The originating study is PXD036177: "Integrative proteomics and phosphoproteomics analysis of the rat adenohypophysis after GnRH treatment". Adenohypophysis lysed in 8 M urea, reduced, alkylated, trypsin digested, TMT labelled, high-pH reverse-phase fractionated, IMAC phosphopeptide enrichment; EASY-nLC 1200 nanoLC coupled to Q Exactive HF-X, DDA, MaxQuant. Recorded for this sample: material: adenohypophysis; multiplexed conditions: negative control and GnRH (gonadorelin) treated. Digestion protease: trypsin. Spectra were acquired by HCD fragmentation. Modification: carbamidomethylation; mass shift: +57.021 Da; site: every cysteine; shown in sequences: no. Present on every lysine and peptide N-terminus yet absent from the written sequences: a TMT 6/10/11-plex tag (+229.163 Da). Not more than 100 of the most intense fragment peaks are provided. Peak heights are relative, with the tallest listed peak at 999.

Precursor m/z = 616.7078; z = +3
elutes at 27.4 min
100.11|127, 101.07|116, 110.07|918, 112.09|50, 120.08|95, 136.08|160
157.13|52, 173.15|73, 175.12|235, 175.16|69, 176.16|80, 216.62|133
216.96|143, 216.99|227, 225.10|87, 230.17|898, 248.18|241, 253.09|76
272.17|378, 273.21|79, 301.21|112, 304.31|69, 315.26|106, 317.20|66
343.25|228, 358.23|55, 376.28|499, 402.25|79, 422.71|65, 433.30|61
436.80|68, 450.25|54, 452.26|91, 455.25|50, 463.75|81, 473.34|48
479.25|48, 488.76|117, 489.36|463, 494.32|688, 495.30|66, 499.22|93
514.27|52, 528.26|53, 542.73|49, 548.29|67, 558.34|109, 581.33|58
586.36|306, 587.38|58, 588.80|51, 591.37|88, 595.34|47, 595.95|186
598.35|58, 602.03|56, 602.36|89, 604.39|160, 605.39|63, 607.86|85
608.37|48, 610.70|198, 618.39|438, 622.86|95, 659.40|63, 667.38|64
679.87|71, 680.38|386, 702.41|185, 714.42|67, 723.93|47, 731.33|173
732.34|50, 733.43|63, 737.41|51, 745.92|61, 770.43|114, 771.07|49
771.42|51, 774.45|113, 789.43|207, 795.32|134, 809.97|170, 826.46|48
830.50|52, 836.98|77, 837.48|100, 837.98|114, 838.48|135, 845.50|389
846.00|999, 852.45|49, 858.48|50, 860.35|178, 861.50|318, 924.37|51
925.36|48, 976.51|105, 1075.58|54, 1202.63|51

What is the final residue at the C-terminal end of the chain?
The residue is lysine (K).

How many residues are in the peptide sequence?
It has 10 residues.

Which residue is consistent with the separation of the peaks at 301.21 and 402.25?
Between the peaks lies a gap of 101.04, matching threonine (T), for which the residue mass is 101.05.

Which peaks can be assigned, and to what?
376.28 y1+; 489.36 y2+; 733.43 y4+; 861.50 y5+; 976.51 y6+; 488.76 y6++; 667.38 y7++; 723.93 y8++; 774.45 y9++; 301.21 b1+; 402.25 b2+; 436.80 b4++; 494.32 b5++; 558.34 b6++; 622.86 b7++; 680.38 b8++; 273.21 a1+; 610.70 prec-H2O+++; 101.07 Q immonium; 230.17 intact tag

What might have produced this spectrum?
ATIKDQEDLK
Estimated probability: 99%

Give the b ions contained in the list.
b1, b2, b4, b5, b6, b7 and b8.